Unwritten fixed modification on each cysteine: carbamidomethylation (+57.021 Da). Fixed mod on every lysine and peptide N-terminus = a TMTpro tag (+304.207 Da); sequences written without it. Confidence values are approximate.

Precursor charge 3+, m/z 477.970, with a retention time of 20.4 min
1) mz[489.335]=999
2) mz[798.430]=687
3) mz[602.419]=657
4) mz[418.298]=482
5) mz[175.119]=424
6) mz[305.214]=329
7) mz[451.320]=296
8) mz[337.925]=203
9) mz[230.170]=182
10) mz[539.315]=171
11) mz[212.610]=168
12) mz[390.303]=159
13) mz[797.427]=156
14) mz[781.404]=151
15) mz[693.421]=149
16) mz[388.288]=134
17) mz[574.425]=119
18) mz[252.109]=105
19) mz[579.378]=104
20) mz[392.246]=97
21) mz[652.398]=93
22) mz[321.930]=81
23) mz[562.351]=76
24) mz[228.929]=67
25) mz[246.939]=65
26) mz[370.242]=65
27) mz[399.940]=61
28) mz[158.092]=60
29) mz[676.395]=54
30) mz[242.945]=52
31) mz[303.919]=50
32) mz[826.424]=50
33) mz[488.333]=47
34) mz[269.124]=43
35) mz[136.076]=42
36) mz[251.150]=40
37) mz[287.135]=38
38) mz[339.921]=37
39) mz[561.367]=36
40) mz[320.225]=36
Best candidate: IALHNQK
Confidence: 99%
Modified residues: only the fixed ones
Matched intensity: 53%
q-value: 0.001
Observed mass: 1430.888 Da
Assigned peaks: {"int(LH)": 251.150, "int(HN)": 252.109, "intact tag": 305.214, "b4^2+": 370.242, "a1": 390.303, "b1": 418.298, "y1": 451.320, "b2": 489.335, "y2-H2O": 561.367, "y2-NH3": 562.351, "a3": 574.425, "y2": 579.378, "b3": 602.419, "y3-NH3": 676.395, "y3": 693.421}

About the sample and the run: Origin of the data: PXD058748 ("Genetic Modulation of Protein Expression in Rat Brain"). In terms of species, the sample is from Rattus norvegicus. Sample details: material: whole brain. Cleaved with trypsin. Instrument used: Orbitrap Fusion. Fragmentation used: HCD.